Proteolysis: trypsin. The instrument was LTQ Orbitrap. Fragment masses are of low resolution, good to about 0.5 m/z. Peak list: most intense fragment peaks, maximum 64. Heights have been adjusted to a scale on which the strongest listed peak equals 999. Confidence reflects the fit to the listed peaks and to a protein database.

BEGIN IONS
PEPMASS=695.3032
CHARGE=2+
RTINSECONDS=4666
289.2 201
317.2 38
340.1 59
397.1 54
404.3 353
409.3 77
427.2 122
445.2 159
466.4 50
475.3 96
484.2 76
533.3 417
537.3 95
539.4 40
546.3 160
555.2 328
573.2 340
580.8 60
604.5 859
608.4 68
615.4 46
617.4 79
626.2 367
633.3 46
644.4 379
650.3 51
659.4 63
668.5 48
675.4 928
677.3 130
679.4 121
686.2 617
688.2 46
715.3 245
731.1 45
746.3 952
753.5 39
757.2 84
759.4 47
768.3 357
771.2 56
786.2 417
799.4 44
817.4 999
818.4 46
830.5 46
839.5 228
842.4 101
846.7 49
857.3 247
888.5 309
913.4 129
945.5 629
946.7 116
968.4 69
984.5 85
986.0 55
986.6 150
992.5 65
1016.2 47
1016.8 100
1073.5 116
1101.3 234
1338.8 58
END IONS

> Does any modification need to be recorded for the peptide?
No modification to report.

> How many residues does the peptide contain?
Residue count: 17.

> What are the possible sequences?
GGDSGAGAAAAAEDGGR (0.99)

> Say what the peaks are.
289.2 -> y(3); 404.3 -> y(4); 533.3 -> y(5); 604.5 -> y(6); 675.4 -> y(7); 746.3 -> y(8); 817.4 -> y(9); 409.3 -> y(9)++; 888.5 -> y(10); 945.5 -> y(11); 1073.5 -> y(13); 537.3 -> y(13)++; 580.8 -> y(14)++; 317.2 -> b(4); 445.2 -> b(6); 573.2 -> b(8); 644.4 -> b(9); 715.3 -> b(10); 786.2 -> b(11); 857.3 -> b(12); 986.6 -> b(13); 1101.3 -> b(14); 799.4 -> y(9)-H2O; 427.2 -> b(6)-H2O; 484.2 -> b(7)-H2O; 555.2 -> b(8)-H2O; 626.2 -> b(9)-H2O; 768.3 -> b(11)-H2O; 839.5 -> b(12)-H2O; 968.4 -> b(13)-H2O; 686.2 -> precursor-H2O++; 818.4 -> y(9) isotope

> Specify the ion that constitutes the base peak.
m/z 817.4 is assigned as y(9), that is, the last 9 residues (AAAAEDGGR), charge 1+.

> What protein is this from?
Major ampullate spidroin 3B variant 3 (MaSp3B3, A0A8X6WIM3), residues 1969 to 1985.

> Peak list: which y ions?
y3, y4, y5, y6, y7, y8, y9, y10, y11, y13 and y14.

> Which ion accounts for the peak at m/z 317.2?
The ion at m/z 317.2 is b(4), corresponding to the first 4 residues (GGDS), charge 1+.